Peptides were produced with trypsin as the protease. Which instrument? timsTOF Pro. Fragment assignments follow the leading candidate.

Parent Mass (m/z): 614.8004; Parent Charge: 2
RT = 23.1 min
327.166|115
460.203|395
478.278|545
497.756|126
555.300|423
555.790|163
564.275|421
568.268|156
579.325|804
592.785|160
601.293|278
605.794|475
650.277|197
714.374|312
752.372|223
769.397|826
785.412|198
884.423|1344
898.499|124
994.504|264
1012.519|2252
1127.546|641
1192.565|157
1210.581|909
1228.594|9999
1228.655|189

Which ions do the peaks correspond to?
1228.594 precursor
1012.519 y8
884.423 y7
769.397 y6
579.325 y5
1127.546 y9
478.278 y4
605.794 precursor-18^2
564.275 y9^2
460.203 b4
994.504 y8-18
752.372 y6-17
650.277 b5
497.756 y8-18^2
327.166 b3-18

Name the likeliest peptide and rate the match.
{"TDKDW(+3.99)TGFVR": "very likely, 90%"}

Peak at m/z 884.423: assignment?
m/z 884.423 is assigned as y7, that is, the last 7 residues (DWTGFVR), charge 1+.

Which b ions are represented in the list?
b4 and b5.

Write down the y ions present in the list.
y4, y5, y6, y7, y8 and y9.